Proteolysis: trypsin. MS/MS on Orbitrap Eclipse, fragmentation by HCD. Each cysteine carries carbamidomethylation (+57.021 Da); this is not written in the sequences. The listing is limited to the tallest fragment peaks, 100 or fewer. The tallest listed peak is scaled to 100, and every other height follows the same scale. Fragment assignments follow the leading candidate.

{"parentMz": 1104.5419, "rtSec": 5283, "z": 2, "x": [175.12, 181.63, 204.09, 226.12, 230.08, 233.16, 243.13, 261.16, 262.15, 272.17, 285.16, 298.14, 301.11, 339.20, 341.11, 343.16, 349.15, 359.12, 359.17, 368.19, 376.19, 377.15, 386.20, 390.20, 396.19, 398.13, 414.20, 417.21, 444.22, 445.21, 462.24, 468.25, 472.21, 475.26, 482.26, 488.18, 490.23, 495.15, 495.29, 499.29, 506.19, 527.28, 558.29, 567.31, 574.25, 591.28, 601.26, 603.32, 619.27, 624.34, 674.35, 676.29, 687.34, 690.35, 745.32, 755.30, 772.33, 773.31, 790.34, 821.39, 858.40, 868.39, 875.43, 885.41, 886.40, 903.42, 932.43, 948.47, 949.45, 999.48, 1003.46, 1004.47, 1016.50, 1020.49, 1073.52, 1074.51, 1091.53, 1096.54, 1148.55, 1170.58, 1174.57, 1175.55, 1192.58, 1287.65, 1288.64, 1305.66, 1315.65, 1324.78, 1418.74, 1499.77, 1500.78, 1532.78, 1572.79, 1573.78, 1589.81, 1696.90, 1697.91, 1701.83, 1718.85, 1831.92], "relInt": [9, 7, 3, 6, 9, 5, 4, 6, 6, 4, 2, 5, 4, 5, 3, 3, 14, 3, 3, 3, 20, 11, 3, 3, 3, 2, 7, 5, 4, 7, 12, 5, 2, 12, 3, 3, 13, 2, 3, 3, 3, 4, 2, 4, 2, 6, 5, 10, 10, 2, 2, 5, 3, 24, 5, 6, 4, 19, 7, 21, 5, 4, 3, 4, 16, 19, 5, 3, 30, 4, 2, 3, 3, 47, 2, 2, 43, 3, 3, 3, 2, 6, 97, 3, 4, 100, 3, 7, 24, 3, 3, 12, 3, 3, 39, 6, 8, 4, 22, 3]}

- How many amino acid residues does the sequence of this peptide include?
  21 amino acid residues.

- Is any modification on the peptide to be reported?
  No modifications to list.

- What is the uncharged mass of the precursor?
  The neutral mass is 2207.069 Da, from (m/z − 1.00728) × 2.

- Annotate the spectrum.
  * 175.12 = y(1)
* 262.15 = y(2)
* 376.19 = y(3)
* 475.26 = y(4)
* 603.32 = y(5)
* 690.35 = y(6)
* 821.39 = y(7)
* 949.45 = y(8)
* 1020.49 = y(9)
* 1091.53 = y(10)
* 1192.58 = y(11)
* 1305.66 = y(12)
* 1418.74 = y(13)
* 1532.78 = y(14)
* 1589.81 = y(15)
* 1718.85 = y(16)
* 1831.92 = y(17)
* 230.08 = b(3)
* 377.15 = b(4)
* 490.23 = b(5)
* 619.27 = b(6)
* 676.29 = b(7)
* 790.34 = b(8)
* 903.42 = b(9)
* 1016.50 = b(10)
* 359.17 = y(3)-NH3
* 932.43 = y(8)-NH3
* 1003.46 = y(9)-NH3
* 1073.52 = y(10)-H2O
* 1074.51 = y(10)-NH3
* 1174.57 = y(11)-H2O
* 1175.55 = y(11)-NH3
* 1287.65 = y(12)-H2O
* 1288.64 = y(12)-NH3
* 1572.79 = y(15)-NH3
* 1701.83 = y(16)-NH3
* 472.21 = b(5)-H2O
* 601.26 = b(6)-H2O
* 772.33 = b(8)-H2O
* 773.31 = b(8)-NH3
* 885.41 = b(9)-H2O
* 886.40 = b(9)-NH3
* 999.48 = b(10)-NH3
* 1170.58 = b(12)-H2O
* 349.15 = a(4)
* 462.24 = a(5)
* 591.28 = a(6)
* 875.43 = a(9)
* 233.16 = int(FL-CO)
* 243.13 = int(LE)
* 261.16 = int(FL)
* 285.16 = int(GNI)
* 301.11 = int(EGN)
* 390.20 = int(FLE)
* 414.20 = int(LEGN)
* 1004.47 = y(9)-NH3 M+1
* 1573.78 = y(15)-NH3 M+1

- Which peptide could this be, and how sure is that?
  GGDFLEGNIITAAQMSQVNSR
Confidence: confident, 99%